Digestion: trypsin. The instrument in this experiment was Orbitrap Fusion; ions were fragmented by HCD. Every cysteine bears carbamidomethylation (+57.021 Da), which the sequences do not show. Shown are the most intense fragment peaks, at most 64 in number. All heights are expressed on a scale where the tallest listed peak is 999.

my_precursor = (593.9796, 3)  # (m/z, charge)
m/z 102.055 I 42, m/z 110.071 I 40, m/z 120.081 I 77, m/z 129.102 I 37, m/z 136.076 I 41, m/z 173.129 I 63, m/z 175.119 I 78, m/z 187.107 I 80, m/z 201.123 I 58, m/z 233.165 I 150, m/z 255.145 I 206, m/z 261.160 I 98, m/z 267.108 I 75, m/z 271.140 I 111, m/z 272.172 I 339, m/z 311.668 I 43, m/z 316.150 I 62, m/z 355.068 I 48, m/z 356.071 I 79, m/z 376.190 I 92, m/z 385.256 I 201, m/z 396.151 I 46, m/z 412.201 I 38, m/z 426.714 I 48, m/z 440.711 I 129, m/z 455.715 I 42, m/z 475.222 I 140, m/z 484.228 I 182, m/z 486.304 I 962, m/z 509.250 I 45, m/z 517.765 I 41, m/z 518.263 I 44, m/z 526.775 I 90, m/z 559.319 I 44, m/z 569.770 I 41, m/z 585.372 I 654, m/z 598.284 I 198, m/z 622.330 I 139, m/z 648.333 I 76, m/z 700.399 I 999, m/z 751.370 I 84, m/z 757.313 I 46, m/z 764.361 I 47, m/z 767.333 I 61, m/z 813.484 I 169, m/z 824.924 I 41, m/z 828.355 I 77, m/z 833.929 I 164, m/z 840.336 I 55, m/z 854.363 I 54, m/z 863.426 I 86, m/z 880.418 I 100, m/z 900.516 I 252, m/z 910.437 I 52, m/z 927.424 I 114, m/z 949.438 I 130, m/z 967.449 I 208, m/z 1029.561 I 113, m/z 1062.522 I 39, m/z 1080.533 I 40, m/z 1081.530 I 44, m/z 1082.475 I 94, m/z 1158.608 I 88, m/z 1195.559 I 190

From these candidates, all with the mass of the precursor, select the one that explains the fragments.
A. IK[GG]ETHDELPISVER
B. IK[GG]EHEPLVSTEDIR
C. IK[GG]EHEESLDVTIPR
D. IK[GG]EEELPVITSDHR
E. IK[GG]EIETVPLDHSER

The answer is IK[GG]EHEESLDVTIPR, option C.

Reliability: 99%
Peak annotations:
- y6, 700.399
- y4, 486.304
- y5, 585.372
- y2, 272.172
- y8, 900.516
- b7, 967.449
- y2-NH3, 255.145
- y3, 385.256
- b9++, 598.284
- b9, 1195.559
- b7++, 484.228
- y7, 813.484
- y13++, 833.929
- b7-H2O++, 475.222
- b4, 622.330
- b7-H2O, 949.438
- b6++, 440.711
- y9, 1029.561
- b6, 880.418
- b5++, 376.190
- y10, 1158.608
- b5, 751.370
- y1, 175.119
- y11++, 648.333
- internal-EH, 267.108
- internal-SL-CO, 173.129
- internal-SLD, 316.150
- internal-SL, 201.123
- internal-EHE, 396.151
- internal-K[GG]EH, 509.250
- b8 M+1, 1081.530
- b4++, 311.668
- Imm-E, 102.055
- y13-H2O++, 824.924
- Imm-H, 110.071
- b8, 1080.533
- b8-H2O, 1062.522